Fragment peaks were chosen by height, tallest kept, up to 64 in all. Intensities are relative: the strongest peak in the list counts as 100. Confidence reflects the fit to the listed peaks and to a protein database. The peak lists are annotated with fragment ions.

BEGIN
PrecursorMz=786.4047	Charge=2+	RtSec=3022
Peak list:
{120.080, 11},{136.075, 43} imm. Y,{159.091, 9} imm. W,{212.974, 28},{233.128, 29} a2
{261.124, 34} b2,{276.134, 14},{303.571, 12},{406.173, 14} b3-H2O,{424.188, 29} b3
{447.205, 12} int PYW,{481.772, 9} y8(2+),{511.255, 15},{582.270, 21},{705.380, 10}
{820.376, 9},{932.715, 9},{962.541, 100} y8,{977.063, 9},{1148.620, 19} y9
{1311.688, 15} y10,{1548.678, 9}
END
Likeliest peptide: YPYWPHRPIETL
P(correct): 0.90
Formula: C77H106N18O18 | Backbone bonds with an ion: 3 of 11 | Order not shown by the fragments: Y1-P2, P5-L12

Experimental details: Sample from Bos taurus. Sample conditions: strain: German Holstein; material: kidney cortex and medulla; medium: total mixed ration, 15% crude protein. The digest was prepared with trypsin. The spectra were recorded on Q Exactive HF.